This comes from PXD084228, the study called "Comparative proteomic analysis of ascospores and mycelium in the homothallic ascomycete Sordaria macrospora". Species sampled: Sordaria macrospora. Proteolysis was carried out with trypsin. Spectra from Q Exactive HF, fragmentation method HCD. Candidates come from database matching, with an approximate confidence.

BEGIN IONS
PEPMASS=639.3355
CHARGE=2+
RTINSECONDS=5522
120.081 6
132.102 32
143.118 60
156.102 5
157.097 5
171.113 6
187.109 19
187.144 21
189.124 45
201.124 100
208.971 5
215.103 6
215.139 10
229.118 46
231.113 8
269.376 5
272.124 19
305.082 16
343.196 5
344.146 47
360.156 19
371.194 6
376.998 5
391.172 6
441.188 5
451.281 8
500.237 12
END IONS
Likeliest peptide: DIDVGVEFTLGI - very likely, 90%
Elemental formula: C58H92N12O20; Precursor error: +1.1 ppm; Explained intensity: 72%; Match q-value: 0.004; Protein: Succinate--CoA ligase [ADP-forming] subunit beta, mitochondrial (SMACR_00014, A0A8S8ZFW9); Residues: 436-447; Taxon: Sordaria macrospora; Order not shown by the fragments: D1-I2, V4-G5, V6-L10
Fragment matches: {"y(1)": 132.102, "y(2)": 189.124, "b(2)": 229.118, "b(3)": 344.146, "b(5)": 500.237, "y(2)-H2O": 171.113, "a(2)": 201.124, "internal VG": 157.097, "internal DV-CO": 187.109, "internal TL-CO": 187.144, "internal DV": 215.103, "internal TL": 215.139, "internal DVG": 272.124, "internal DVGV": 371.194, "immonium F": 120.081}